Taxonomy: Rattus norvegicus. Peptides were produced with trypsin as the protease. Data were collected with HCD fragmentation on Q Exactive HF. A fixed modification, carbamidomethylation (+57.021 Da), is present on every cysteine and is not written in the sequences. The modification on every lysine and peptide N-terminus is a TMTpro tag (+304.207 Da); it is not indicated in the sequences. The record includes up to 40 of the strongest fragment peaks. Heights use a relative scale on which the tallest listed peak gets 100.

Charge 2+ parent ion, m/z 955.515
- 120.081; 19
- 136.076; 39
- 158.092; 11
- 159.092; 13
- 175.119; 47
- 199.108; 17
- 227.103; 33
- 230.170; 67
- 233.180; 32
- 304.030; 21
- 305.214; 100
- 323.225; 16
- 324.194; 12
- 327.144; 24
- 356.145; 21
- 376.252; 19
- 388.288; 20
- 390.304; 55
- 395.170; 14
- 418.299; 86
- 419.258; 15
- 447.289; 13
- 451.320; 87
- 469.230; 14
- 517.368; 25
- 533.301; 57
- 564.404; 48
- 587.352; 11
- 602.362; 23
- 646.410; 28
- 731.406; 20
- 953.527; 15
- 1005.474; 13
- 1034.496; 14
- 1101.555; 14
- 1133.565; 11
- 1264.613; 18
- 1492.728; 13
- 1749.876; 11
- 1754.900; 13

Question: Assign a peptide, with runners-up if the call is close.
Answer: IVEYGSPEELLSNR (near certain)

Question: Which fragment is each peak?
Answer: Y immonium (136.076) | y1-NH3 (158.092) | y1 (175.119) | whole tag (305.214) | int(PEE) (356.145) | a1 (390.304) | b1 (418.299) | int(PEEL) (469.230) | b2 (517.368) | y5 (602.362) | b3 (646.410) | y6 (731.406) | b6 (953.527) | y10 (1101.555) | y11 (1264.613) | y13 (1492.728)